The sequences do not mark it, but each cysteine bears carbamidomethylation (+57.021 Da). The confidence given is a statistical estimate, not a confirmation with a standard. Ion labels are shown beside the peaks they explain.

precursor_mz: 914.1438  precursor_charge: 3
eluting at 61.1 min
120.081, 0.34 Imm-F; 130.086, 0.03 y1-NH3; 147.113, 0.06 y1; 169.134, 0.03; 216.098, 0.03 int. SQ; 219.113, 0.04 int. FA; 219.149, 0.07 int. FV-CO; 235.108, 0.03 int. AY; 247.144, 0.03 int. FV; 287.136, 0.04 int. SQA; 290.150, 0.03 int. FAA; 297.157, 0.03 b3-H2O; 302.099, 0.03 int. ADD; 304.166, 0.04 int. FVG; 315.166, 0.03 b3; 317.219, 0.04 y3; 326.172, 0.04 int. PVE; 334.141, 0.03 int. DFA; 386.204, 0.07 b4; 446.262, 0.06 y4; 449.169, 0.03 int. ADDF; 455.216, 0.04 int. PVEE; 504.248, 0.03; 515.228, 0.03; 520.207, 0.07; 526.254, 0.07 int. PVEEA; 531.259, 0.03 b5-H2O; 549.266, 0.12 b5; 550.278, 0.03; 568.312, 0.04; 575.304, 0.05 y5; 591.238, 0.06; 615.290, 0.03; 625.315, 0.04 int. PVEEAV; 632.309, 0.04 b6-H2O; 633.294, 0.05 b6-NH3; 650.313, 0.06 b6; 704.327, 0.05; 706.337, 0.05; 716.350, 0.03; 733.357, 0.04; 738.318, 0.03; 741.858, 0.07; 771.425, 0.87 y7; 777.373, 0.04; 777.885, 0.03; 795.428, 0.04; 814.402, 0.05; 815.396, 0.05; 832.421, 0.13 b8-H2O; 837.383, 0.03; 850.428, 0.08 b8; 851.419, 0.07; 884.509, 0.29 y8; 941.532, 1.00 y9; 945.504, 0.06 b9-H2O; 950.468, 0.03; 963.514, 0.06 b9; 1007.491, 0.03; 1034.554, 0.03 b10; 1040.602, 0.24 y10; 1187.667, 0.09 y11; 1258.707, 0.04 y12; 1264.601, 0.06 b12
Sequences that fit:
1. VSQAYTSIIADDFAAFVGLPVEEAVK, 99%
Modifications: none; Monoisotopic mass: 2739.4007 Da; Protein: COP9 signalosome complex subunit 8 (COPS8, Q99627); Taxon: Homo sapiens

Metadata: The sample material stems from Homo sapiens. Fragmentation type: HCD.